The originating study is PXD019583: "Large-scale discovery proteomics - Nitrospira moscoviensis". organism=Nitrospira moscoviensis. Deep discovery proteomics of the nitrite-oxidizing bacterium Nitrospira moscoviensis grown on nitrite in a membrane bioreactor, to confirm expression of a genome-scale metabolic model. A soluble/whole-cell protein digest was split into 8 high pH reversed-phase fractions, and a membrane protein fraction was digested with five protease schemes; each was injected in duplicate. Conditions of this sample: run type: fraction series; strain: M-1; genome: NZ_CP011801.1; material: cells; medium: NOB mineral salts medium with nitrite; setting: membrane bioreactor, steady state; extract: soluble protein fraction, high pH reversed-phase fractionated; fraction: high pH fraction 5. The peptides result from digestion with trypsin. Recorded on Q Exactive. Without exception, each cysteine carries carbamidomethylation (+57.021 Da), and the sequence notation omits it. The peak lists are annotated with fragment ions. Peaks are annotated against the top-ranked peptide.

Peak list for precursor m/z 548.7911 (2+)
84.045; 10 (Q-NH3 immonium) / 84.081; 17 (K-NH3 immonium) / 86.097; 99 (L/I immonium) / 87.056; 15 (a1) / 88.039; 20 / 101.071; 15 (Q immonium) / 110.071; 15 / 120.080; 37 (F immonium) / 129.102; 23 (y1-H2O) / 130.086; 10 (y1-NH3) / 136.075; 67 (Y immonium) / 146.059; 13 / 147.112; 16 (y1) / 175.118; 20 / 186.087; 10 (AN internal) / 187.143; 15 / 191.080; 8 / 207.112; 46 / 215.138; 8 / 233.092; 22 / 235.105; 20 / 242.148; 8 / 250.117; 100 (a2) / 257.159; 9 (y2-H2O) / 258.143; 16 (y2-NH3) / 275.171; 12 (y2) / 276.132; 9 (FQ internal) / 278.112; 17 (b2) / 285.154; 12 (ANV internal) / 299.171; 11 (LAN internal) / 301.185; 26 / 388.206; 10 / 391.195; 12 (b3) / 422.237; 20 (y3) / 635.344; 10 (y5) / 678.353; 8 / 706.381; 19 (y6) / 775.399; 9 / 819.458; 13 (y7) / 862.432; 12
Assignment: NYLANVFQK
Probability: 99%
Other contenders: -
Modifications: none | Theoretical neutral mass: 1095.5713 Da | Precursor mass error: -3.3 ppm | Share of listed intensity explained: 69% | Cleavages seen: 6 of 8 | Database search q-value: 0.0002 | Protein: Transcriptional regulatory protein DevR (DosR) (devR, A0A0K2G6X7) | Location: 192-200 | Species: Nitrospira moscoviensis | Observed mass: 1095.568 Da | Order not fixed by the main ion series: N1-Y2, N5-V6